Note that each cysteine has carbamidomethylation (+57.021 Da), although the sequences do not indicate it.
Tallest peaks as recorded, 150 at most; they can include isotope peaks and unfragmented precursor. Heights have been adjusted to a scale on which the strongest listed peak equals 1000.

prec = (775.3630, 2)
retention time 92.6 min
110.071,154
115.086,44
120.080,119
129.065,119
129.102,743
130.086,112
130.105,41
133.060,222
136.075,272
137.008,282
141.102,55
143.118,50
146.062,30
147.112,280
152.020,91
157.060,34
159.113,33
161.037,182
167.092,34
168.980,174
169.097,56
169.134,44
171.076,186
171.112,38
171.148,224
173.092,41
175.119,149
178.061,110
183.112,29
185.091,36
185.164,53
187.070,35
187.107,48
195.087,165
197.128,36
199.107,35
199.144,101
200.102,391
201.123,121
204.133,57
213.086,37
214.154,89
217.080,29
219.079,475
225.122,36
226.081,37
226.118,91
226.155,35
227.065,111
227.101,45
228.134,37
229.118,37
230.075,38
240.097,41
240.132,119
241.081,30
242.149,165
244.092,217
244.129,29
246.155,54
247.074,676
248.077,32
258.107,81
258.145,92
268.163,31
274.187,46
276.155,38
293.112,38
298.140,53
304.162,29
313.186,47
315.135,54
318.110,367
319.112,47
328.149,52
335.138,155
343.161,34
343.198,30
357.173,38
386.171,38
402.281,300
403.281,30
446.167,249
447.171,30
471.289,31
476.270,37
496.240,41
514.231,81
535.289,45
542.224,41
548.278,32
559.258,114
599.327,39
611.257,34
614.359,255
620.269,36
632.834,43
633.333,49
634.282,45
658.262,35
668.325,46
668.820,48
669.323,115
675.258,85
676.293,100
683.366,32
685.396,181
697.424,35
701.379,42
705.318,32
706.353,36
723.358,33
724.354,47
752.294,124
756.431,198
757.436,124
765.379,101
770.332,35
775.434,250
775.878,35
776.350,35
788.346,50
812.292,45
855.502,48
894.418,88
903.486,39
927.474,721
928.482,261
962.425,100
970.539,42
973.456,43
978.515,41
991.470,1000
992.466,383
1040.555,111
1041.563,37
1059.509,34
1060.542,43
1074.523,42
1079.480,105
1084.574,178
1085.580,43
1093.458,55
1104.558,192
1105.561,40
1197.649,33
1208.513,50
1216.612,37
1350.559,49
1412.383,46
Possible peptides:
1) DMAQLPETEM(ox)ALGK, 0.99
Formula: C64H108N16O24S2
Precursor mass error: -3.2 ppm
Intensity explained: 42%
Bonds covered: 9 of 13
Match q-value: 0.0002
Assignments: 991.470 y9; 129.102 y1-18; 927.474 y9-64; 247.074 b2; 219.079 a2; 992.466 y9 M+1; 318.110 b3; 147.112 y1; 928.482 y9-64 M+1; 446.167 b4; 1104.558 y10; 242.149 internal-ALG; 559.258 b5; 130.086 y1-17; 1040.555 y10-64; 765.379 y7; 894.418 y8; 675.258 internal-PETEM(ox)A; 204.133 y2; 328.149 internal-PET; 187.107 y2-17; 313.186 internal-AQL; 319.112 b3 M+1; 535.289 y5; 973.456 y9-18; 701.379 y7-64; 130.105 y1-18 M+1; 496.240 y9(2+); 542.224 b5-17; 1105.561 y10 M+1; 1041.563 y10-64 M+1; 248.077 b2 M+1; 471.289 y5-64; 447.171 b4 M+1

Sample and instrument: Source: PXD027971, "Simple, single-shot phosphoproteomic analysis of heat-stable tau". Species in the dataset: Macaca mulatta and Rattus norvegicus. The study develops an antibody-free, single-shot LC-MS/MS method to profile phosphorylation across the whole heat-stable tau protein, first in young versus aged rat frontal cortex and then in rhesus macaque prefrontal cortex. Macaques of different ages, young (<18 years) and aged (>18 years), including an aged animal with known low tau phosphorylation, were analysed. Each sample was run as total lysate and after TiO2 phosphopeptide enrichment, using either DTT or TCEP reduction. The sample: material: dorsolateral prefrontal cortex; time: 28.6 years of age; age group: aged; extract: heat-stable fraction, total lysate (unenriched). Proteins were proteolysed with trypsin. The data come from Q Exactive.